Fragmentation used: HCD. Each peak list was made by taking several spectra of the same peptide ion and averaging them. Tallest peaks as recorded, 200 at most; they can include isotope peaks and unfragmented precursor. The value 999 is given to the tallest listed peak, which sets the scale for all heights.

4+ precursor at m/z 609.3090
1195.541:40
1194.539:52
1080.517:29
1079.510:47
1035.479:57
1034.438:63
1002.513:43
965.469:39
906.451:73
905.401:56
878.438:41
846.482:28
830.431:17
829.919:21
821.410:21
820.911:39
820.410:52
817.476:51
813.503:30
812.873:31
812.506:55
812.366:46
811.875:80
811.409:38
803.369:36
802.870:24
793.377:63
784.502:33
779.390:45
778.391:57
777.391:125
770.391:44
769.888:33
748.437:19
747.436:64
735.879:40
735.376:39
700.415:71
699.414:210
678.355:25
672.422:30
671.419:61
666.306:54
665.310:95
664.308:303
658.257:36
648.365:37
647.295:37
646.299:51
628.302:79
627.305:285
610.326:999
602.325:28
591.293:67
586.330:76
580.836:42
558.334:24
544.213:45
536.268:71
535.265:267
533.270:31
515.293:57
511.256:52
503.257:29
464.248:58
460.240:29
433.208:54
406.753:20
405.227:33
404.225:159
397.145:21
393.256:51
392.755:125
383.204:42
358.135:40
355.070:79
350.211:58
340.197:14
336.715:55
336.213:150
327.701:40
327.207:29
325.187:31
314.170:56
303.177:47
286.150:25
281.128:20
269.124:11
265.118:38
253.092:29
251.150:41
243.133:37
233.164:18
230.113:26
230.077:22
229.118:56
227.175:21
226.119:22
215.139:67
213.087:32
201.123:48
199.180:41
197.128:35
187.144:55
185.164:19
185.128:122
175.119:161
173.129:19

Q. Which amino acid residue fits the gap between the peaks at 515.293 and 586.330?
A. Gap of 71.037 observed, consistent with residue mass 71.037 for alanine (A).

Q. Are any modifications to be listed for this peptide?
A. Nope.

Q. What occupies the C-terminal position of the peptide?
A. Arginine, R.

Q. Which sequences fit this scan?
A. RKTEALIFGSHDNSTLEMTQR
Posterior probability: 99%

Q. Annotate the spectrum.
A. 175.119 is y1; 303.177 is y2; 404.225 is y3; 535.265 is y4; 664.308 is y5; 777.391 is y6; 878.438 is y7; 965.469 is y8; 1079.510 is y9; 1194.539 is y10; 515.293 is b4; 586.330 is b5; 699.414 is b6; 350.211 is b6(2+); 812.506 is b7; 406.753 is b7(2+); 678.355 is b12(2+); 735.376 is b13(2+); 286.150 is y2-NH3; 646.299 is y5-H2O; 769.888 is b14-H2O(2+); 820.410 is b15-H2O(2+); 558.334 is a5; 671.419 is a6; 784.502 is a7; 185.128 is internal AL; 187.144 is internal TL-CO; 197.128 is internal TL-H2O; 199.180 is internal LI-CO; 215.139 is internal TL; 227.175 is internal LI; 230.077 is internal DN; 230.113 is internal TQ; 243.133 is internal LE; 253.092 is internal HD; 314.170 is internal EAL; 397.145 is internal GSHD; 405.227 is y3 M+1; 536.268 is y4 M+1; 647.295 is y5-H2O M+1; 665.310 is y5 M+1; 666.306 is y5 M+2; 672.422 is a6 M+1; 700.415 is b6 M+1; 735.879 is b13(2+) M+1; 770.391 is b14-H2O(2+) M+1; 778.391 is y6 M+1; 779.390 is y6 M+2; 813.503 is b7 M+1; 820.911 is b15-H2O(2+) M+1; 821.410 is b15-H2O(2+) M+2; 1080.517 is y9 M+1; 1195.541 is y10 M+1